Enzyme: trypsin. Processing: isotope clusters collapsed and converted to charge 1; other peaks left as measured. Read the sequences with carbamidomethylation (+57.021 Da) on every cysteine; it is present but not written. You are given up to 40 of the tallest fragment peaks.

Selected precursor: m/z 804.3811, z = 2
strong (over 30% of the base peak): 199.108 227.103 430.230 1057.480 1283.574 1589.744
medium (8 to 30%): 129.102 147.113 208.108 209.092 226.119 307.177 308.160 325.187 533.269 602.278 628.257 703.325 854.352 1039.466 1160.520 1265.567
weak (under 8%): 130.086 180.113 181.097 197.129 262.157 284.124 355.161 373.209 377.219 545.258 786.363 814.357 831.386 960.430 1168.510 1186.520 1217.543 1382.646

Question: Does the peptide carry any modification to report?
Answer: The answer is no.

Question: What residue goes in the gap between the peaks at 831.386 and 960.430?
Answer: Gap: 129.044 | Match: glutamate (E) | Residue mass: 129.043

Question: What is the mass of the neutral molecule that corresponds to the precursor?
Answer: Multiplying (m/z − 1.00728) by 2 gives a neutral mass of 1606.748 Da.

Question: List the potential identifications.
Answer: QPVPEPEQTGDGPEK, probability 99%

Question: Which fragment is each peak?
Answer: y1-H2O = 129.10 | y1-NH3 = 130.09 | y1 = 147.11 | PV internal = 197.13 | PE-CO internal = 199.11 | b2-H2O = 208.11 | b2-NH3 = 209.09 | b2 = 226.12 | PE internal = 227.10 | GPE internal = 284.12 | b3-H2O = 307.18 | b3-NH3 = 308.16 | b3 = 325.19 | PEQ internal = 355.16 | y3 = 373.21 | y4 = 430.23 | b5-H2O = 533.27 | y5 = 545.26 | y6 = 602.28 | PEQTGD internal = 628.26 | y7 = 703.33 | y8-NH3 = 814.36 | y8 = 831.39 | y9 = 960.43 | y10-H2O = 1039.47 | y10 = 1057.48 | b11-H2O = 1160.52 | y11-H2O = 1168.51 | y11 = 1186.52 | b12-H2O = 1217.54 | y12-H2O = 1265.57 | y12 = 1283.57 | y13 = 1382.65

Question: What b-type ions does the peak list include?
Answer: b2 and b3.

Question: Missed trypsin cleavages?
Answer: None were missed.